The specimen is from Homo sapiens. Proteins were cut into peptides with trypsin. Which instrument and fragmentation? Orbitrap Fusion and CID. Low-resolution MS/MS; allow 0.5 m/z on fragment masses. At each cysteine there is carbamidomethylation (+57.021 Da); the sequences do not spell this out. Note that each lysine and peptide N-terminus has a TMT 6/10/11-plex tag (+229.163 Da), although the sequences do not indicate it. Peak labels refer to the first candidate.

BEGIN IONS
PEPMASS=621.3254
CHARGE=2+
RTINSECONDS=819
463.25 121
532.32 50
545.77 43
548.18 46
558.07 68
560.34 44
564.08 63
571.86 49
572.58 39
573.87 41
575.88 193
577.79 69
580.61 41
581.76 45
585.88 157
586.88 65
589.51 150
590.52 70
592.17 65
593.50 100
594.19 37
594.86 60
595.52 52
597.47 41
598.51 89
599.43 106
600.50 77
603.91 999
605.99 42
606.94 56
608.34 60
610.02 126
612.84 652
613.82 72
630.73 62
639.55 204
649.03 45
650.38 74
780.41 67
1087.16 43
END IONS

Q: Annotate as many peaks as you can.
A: 463.25 y2, 592.17 y3, 593.50 b3, 650.38 b4

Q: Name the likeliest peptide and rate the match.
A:
1) M(ox)SEGESK	90%

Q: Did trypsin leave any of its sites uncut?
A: None.